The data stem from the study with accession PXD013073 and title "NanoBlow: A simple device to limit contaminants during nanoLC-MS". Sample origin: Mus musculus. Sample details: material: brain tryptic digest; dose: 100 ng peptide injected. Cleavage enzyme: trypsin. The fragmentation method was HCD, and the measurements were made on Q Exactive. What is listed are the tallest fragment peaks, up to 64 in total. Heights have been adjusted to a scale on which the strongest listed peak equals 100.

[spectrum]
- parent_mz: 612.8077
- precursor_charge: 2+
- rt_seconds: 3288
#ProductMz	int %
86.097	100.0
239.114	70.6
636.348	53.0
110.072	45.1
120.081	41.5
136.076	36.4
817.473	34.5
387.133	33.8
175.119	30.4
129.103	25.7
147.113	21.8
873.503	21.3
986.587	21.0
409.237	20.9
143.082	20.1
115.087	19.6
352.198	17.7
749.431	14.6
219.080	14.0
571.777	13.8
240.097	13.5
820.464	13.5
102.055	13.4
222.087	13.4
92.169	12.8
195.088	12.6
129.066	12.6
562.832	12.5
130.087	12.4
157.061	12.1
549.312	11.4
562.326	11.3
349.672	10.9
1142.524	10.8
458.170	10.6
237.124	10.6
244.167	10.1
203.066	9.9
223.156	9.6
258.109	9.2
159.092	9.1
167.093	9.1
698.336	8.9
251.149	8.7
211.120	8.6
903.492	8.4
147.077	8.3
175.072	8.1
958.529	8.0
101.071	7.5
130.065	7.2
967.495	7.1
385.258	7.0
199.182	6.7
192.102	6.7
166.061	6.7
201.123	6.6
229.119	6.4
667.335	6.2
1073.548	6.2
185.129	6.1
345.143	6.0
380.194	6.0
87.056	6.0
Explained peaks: 86.10 is immonium L/I, 101.07 is immonium Q, 102.06 is a1, 120.08 is immonium F, 175.12 is y1, 240.10 is b2-18, 258.11 is b2, 387.13 is b3-18, 458.17 is b4-18, 549.31 is y5, 636.35 is y6, 749.43 is y7, 820.46 is y8, 967.50 is y9
Peptide candidates:
1. EQM[+15.9949]AISGGFIR | secure
Mods: oxidation on M3
Elemental formula: C52H85N15O17S
Calculated monoisotopic mass: 1223.5969 Da
Precursor mass error: +3.3 ppm
Explained intensity: 34%
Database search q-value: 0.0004
Organism: Mus musculus
Observed mass: 1223.601 Da
Residues the ladder does not order: E1-Q2, G7-I10